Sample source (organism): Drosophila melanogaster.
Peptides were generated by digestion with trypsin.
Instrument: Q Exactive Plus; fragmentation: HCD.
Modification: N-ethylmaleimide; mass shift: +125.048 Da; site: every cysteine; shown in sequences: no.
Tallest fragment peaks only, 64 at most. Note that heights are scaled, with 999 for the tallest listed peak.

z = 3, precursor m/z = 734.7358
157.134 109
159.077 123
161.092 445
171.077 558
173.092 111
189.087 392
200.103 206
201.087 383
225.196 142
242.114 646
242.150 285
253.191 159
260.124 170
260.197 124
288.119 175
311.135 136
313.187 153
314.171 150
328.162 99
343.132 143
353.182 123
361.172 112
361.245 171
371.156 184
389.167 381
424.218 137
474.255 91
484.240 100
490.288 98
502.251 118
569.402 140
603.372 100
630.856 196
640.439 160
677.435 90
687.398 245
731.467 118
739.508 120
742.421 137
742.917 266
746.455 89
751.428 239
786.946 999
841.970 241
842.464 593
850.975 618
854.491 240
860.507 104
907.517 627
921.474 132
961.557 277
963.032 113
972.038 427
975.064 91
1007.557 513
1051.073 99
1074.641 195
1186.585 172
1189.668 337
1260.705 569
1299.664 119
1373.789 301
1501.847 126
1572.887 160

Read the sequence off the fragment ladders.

Converting the precursor at m/z 734.7358 (3+) to neutral mass gives 2201.186 Da.

Stepping through the y ions from the C-terminus, beginning from water plus a proton (19.018):
y2 260.197: +241.179 = a mass that would fit K + L/I
y3 361.245: +101.048 = T
y4 490.288: +129.043 = E
y5 603.372: +113.084 = L/I
y6 731.467: +128.095 = K
y7 860.507: +129.040 = E
y8 961.557: +101.050 = T
y9 1074.641: +113.084 = L/I
y10 1189.668: +115.027 = D
y11 1260.705: +71.037 = A
y12 1373.789: +113.084 = L/I
y13 1501.847: +128.058 = Q
y14 1572.887: +71.040 = A
MH+ - last y ion: 629.31 = a gap of unknown composition

The b-ion series, read from the N-terminus, with a start of 1.007 (one proton):
b2 189.087: +188.080 = a mass that would fit G + M, or S + T
b3 260.124: +71.037 = A
b4 389.167: +129.043 = E
b5 502.251: +113.084 = L/I

b 502.251 plus y 1572.887 differs from the neutral mass plus two protons by 128.06 = Q

These steps get as far as [188.080 Da]AELQAQLADLTEKLET[241.179 Da], leaving the gaps open. Read L as L or I.

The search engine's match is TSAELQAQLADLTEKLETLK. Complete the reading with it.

188.080: TS, 188.080 by calculation
241.179: LK, 241.179 by calculation
Total: 2201.179 Da calculated, 2201.186 Da from the precursor.

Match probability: 99%
Labelled peaks:
  260.197 y2
  361.245 y3
  490.288 y4
  603.372 y5
  731.467 y6
  860.507 y7
  961.557 y8
  1074.641 y9
  1189.668 y10
  1260.705 y11
  630.856 y11^2
  1373.789 y12
  687.398 y12^2
  1501.847 y13
  751.428 y13^2
  1572.887 y14
  786.946 y14^2
  850.975 y15^2
  907.517 y16^2
  972.038 y17^2
  1007.557 y18^2
  1051.073 y19^2
  189.087 b2
  260.124 b3
  389.167 b4
  502.251 b5
  921.474 b17^2
  742.421 y13-H2O^2
  742.917 y13-NH3^2
  841.970 y15-H2O^2
  842.464 y15-NH3^2
  963.032 y17-H2O^2
  171.077 b2-H2O
  242.114 b3-H2O
  371.156 b4-H2O
  484.240 b5-H2O
  161.092 a2
  361.172 a4
  474.255 a5
  159.077 int SA
  173.092 int AE-CO
  200.103 int QA
  201.087 int AE
  242.150 int LQ
  288.119 int SAE
  313.187 int LQA
  314.171 int AEL
  328.162 int QAQ